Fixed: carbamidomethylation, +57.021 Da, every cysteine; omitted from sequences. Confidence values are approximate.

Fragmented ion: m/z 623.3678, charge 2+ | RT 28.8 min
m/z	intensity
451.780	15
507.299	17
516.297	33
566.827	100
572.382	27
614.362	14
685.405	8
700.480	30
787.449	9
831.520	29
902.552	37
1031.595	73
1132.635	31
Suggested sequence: ITEAMKLVAAAK (prob. 99%)
Chemical formula: C55H100N14O16S | Theoretical neutral mass: 1244.7162 Da | Precursor mass error: +3.9 ppm | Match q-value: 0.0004 | Measured neutral mass: 1244.721 Da | Residues the ladder does not order: V8-K12
Peak assignments: [(572.382, "y6"), (700.480, "y7"), (831.520, "y8"), (902.552, "y9"), (451.780, "y9++"), (1031.595, "y10"), (516.297, "y10++"), (1132.635, "y11"), (566.827, "y11++"), (787.449, "b7"), (507.299, "y10-H2O++"), (614.362, "precursor-H2O++")]

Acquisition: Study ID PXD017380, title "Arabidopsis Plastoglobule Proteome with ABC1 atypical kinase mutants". Material from Arabidopsis thaliana was analysed. The sample: strain: Col-0; time: 2.5 weeks growth; medium: soil, 16 hour photoperiod. Digested with trypsin. Instrument used: Q Exactive.